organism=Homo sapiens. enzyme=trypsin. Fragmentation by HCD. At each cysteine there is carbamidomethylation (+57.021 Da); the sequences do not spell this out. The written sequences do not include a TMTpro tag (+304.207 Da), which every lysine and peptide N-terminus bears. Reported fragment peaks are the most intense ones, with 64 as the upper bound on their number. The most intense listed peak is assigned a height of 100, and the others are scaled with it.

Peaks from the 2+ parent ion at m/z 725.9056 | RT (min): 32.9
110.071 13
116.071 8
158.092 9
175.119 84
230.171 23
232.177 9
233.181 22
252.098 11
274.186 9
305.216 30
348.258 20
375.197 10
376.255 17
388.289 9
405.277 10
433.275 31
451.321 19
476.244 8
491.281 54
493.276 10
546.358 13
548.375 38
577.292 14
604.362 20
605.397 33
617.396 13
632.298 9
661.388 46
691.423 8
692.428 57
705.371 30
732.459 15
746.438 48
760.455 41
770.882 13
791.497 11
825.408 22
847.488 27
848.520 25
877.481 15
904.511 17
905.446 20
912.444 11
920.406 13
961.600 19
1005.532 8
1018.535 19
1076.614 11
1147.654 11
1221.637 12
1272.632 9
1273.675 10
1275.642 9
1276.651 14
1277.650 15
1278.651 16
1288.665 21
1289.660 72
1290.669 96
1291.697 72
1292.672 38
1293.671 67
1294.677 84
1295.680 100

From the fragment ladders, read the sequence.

The 2+ precursor ion, m/z 725.9056, has neutral mass 1449.797 Da.

Series: y; read from: C-terminus; start: water plus a proton (19.018):
y1 175.119: +156.101 = R
y2 274.186: +99.067 = V
y? 705.371: +431.185 = a gap (residues unknown)
y? 905.446: +200.075 = tentatively A + E, order unknown
y? 1018.535: +113.089 = L/I
MH+ minus the last y ion: 432.27 = Q with the terminal +304.21

b ions, from the N-terminus, starting at a proton (1.007):
b1 433.275: +432.268 = Q with the terminal +304.21
b2 546.358: +113.083 = L/I
b3 617.396: +71.038 = A
b4 746.438: +129.042 = E
b5 877.481: +131.043 = M
b6 1005.532: +128.051 = Q

Between the cleavages of b 1005.532 and y 274.186, by the precursor mass: 172.09 = tentatively A + T, order unknown

From these steps alone: QLAEMQ[172.09]VR. Any L could be I.

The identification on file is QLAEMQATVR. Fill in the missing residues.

172.09 = AT (calculated 172.085)
The peptide's calculated mass is 1449.793 Da.

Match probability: 99%
Peak annotations: y1-17 (158.092); y1 (175.119); y2 (274.186); tag ion (305.216); a1 (405.277); b1 (433.275); b2 (546.358); b3 (617.396); y6 (705.371); b4 (746.438); b5 (877.481); y8 (905.446); b6 (1005.532); y9 (1018.535)